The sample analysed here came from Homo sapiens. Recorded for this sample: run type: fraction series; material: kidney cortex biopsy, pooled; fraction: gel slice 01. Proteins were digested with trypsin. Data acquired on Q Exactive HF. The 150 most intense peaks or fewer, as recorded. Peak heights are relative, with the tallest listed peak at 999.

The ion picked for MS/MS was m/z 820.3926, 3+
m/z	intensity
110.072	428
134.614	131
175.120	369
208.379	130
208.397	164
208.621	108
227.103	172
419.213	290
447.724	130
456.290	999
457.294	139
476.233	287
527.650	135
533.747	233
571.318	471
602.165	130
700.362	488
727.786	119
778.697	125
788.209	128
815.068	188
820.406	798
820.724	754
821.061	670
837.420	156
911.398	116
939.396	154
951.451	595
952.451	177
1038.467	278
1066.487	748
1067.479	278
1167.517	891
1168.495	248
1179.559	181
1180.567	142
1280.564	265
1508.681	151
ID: STTC[Carbamidomethyl]ARDFVEILDGGHEDAPLR
Certainty: 99%
Formula: C103H163N31O37S
Precursor error: +0.5 ppm
Share of listed intensity explained: 62%
Cleavages seen: 12 of 21
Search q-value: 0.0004
From protein: Cubilin (CUBN, O60494)
Protein positions: 1672-1693
Organism: Homo sapiens
Measured neutral mass: 2458.156 Da
Peak annotations:
* 175.120 = y1
* 456.290 = y4
* 571.318 = y5
* 700.362 = y6
* 837.420 = y7
* 419.213 = y7 2+
* 447.724 = y8 2+
* 951.451 = y9
* 476.233 = y9 2+
* 1066.487 = y10
* 533.747 = y10 2+
* 1179.559 = y11
* 939.396 = b8
* 1038.467 = b9
* 1167.517 = b10
* 1508.681 = b13
* 911.398 = a8
* 110.072 = Imm-H
* 457.294 = y4 isotope
* 952.451 = y9 isotope
* 1180.567 = y11 isotope